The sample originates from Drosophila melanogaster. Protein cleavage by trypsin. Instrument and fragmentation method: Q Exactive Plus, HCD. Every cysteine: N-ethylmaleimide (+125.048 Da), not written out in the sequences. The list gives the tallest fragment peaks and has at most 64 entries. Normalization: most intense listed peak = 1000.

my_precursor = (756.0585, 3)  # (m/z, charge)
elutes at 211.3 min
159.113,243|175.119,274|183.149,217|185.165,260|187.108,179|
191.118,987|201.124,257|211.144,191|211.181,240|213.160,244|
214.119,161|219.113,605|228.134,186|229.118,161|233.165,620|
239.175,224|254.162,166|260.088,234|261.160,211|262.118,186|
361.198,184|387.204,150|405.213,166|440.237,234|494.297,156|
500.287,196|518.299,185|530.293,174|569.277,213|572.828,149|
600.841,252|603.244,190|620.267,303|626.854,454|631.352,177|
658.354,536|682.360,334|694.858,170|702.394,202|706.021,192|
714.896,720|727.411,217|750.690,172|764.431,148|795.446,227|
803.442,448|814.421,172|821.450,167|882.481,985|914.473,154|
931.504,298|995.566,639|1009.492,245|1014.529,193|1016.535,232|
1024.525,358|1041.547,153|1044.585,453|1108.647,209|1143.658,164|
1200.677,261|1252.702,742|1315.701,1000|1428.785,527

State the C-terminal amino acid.
Lysine (K).

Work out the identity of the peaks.
- a2, 191.118
- b2, 219.113
- internal SGD, 260.088
- y4, 494.297
- y11²⁺, 600.841
- y5, 631.352
- y12²⁺, 658.354
- y6, 702.394
- y13²⁺, 714.896
- y14²⁺, 764.431
- y7, 803.442
- y15²⁺, 821.450
- y8-NH3, 914.473
- y8, 931.504
- y19²⁺, 1024.525
- y9, 1044.585
- y10, 1143.658
- y11, 1200.677
- y12, 1315.701
- y13, 1428.785

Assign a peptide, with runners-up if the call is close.
FASGDFNVIN[Deamidated]GVLQTAHSLFK (0.99)

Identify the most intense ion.
m/z: 1315.701 | Ion: y12 | Description: the last 12 residues (NGVLQTAHSLFK), charge 1+

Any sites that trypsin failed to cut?
No missed sites.

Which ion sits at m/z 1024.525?
The ion at m/z 1024.525 is y19²⁺, corresponding to the last 19 residues (SGDFNVINGVLQTAHSLFK), charge 2+.